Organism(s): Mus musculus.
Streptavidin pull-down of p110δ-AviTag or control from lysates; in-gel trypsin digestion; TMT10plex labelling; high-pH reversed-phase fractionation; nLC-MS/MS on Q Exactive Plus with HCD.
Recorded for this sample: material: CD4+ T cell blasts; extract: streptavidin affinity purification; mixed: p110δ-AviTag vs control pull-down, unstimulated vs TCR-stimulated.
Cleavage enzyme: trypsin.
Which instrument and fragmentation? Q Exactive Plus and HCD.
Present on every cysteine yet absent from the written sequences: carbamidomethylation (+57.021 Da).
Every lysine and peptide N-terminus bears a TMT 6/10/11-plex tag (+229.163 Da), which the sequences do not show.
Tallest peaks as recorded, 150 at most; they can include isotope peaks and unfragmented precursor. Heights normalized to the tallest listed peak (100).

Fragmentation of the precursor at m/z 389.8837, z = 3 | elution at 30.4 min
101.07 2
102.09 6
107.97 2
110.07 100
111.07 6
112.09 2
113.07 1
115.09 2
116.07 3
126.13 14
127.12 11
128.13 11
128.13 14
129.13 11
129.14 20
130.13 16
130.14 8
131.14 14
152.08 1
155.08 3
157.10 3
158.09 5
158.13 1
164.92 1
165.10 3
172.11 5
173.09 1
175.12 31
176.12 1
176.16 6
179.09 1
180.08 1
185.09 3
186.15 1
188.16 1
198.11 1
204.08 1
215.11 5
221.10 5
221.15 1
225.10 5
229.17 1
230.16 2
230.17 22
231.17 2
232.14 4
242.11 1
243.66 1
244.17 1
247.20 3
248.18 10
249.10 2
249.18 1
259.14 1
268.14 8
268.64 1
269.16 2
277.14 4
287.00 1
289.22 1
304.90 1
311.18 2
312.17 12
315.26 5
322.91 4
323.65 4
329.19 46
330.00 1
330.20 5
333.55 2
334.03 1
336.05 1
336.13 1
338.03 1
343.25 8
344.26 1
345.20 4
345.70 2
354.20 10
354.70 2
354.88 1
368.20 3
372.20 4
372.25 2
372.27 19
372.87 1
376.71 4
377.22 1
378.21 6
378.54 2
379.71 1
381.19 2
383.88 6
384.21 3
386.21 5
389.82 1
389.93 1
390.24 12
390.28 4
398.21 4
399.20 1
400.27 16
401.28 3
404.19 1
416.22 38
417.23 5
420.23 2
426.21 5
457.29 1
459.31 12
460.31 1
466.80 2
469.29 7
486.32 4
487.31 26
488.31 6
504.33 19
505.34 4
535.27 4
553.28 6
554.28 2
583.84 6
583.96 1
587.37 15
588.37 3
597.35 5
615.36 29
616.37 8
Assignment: LGSQHSPGR (prob. 0.99)
Elemental formula: C46[13C]4H83N16[15N]O15
Precursor mass error: -5.7 ppm
Intensity explained: 75%
Cleavages seen: 8 of 8
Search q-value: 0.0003
Observed mass: 1166.629 Da
Ions assigned: 175.12 = y1, 232.14 = y2, 329.19 = y3, 165.10 = y3++, 416.22 = y4, 553.28 = y5, 277.14 = y5++, 343.25 = b1, 400.27 = b2, 487.31 = b3, 615.36 = b4, 376.71 = b5++, 420.23 = b6++, 158.09 = y1-NH3, 215.11 = y2-NH3, 311.18 = y3-H2O, 312.17 = y3-NH3, 398.21 = y4-H2O, 399.20 = y4-NH3, 535.27 = y5-H2O, 268.14 = y5-H2O++, 404.19 = y8-H2O++, 469.29 = b3-H2O, 597.35 = b4-H2O, 368.20 = b5-NH3++, 315.26 = a1, 459.31 = a3, 587.37 = a4, 383.88 = precursor-H2O+++, 155.08 = int(PG), 157.10 = int(SP-CO), 185.09 = int(SP), 225.10 = int(HS), 242.11 = int(SPG), 101.07 = immonium Q, 110.07 = immonium H, 112.09 = immonium R-NH3, 230.17 = tag ion, 126.13 = tag reporter, 127.12 = tag reporter, 128.13 = tag reporter, 128.13 = tag reporter, 129.13 = tag reporter, 129.14 = tag reporter, 130.13 = tag reporter, 130.14 = tag reporter, 131.14 = tag reporter, 111.07 = immonium H M+1, 176.12 = y1 M+1, 231.17 = tag ion M+1, 268.64 = y5-H2O++ M+1, 330.20 = y3 M+1, 344.26 = b1 M+1, 377.22 = b5++ M+1, 384.21 = precursor-H2O+++ M+1, 401.28 = b2 M+1, 417.23 = y4 M+1, 460.31 = a3 M+1, 488.31 = b3 M+1, 554.28 = y5 M+1, 588.37 = a4 M+1, 616.37 = b4 M+1